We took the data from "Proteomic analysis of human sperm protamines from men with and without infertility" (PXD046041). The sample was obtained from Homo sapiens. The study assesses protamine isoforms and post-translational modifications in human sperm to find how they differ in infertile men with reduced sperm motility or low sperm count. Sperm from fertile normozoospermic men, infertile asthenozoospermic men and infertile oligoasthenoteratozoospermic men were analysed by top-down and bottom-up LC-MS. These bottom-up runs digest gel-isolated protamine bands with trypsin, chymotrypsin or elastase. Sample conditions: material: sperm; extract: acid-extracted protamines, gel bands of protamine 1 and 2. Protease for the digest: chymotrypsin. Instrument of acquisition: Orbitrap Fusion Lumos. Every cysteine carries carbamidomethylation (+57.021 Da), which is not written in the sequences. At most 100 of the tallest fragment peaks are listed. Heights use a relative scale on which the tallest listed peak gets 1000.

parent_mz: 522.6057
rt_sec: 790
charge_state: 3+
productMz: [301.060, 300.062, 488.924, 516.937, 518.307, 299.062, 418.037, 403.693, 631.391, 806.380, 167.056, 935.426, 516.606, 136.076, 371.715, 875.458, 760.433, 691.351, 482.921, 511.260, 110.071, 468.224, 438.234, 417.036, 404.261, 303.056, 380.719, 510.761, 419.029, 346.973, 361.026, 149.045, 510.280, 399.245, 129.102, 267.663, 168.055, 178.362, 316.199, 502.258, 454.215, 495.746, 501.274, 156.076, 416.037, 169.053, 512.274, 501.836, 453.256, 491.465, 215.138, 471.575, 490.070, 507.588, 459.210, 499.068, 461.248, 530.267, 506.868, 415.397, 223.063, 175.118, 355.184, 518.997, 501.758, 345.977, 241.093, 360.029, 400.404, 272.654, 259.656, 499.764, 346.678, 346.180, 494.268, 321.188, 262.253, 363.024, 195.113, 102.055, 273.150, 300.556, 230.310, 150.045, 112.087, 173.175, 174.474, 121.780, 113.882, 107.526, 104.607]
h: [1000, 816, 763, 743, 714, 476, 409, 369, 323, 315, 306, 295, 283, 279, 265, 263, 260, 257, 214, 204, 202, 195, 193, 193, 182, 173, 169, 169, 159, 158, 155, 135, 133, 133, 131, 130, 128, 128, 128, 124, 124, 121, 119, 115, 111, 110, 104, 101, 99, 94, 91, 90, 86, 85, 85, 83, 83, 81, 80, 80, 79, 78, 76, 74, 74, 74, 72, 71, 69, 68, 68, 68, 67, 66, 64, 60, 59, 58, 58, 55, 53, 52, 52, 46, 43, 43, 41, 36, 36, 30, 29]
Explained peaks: 404.26 (y3) | 518.31 (y4) | 259.66 (y4^2) | 631.39 (y5) | 316.20 (y5^2) | 760.43 (y6) | 380.72 (y6^2) | 875.46 (y7) | 438.23 (y7^2) | 399.25 (b3) | 691.35 (b5) | 346.18 (b5^2) | 806.38 (b6) | 403.69 (b6^2) | 935.43 (b7) | 102.06 (y1-H2O) | 501.27 (y4-NH3) | 371.72 (y6-H2O^2) | 272.65 (b4-H2O^2) | 273.15 (b4-NH3^2) | 459.21 (b7-H2O^2) | 516.61 (precursor-H2O^3) | 516.94 (precursor-NH3^3) | 112.09 (immonium R-NH3) | 136.08 (immonium Y)
Peptide matches:
  RNKYEDEINKRT (99%)
Formula: C65H108N22O23
Theoretical neutral mass: 1564.7958 Da
Error: -0.3 ppm
Matched intensity: 37%
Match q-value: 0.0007
Protein match: Keratin, type II cytoskeletal 1 (KRT1, P04264)
Position in protein: 267-278
Protein's organism: Homo sapiens
Precursor neutral mass: 1564.795 Da
Peptide ends: one end was not made by the enzyme